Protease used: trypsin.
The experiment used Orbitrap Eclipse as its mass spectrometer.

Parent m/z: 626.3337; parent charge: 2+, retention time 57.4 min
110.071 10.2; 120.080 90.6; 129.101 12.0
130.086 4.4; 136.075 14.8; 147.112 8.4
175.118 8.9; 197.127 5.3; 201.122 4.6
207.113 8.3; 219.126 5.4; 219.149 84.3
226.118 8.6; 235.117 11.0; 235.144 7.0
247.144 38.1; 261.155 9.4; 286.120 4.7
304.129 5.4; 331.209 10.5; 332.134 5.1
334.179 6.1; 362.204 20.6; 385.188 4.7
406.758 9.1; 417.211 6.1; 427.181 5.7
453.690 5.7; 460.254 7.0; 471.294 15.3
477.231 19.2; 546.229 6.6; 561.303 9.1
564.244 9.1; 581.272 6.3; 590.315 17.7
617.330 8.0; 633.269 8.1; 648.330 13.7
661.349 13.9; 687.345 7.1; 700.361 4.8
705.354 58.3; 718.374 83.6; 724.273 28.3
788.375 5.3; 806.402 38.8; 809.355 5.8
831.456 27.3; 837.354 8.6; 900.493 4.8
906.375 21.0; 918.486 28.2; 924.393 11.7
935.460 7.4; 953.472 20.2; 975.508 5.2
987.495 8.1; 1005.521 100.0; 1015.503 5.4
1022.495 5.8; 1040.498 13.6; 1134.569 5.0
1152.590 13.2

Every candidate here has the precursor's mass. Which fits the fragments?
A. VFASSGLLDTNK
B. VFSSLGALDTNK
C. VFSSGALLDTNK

VFSSLGALDTNK, labeled B. Per candidate, the matched b and y ions number 8 for A, 13 for B and 11 for C.

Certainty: 99%
What each peak is: {"1005.521": "y10", "120.080": "Imm-F", "219.149": "a2", "718.374": "y7", "247.144": "b2", "918.486": "y9", "831.456": "y8", "362.204": "y3", "477.231": "y4", "590.315": "y5", "661.349": "y6", "1152.590": "y11", "129.101": "y1-H2O", "261.155": "y2", "147.112": "y1", "617.330": "parent-H2O²⁺", "334.179": "b3", "1134.569": "y11-H2O", "700.361": "y7-H2O", "201.122": "internal SL", "130.086": "y1-NH3"}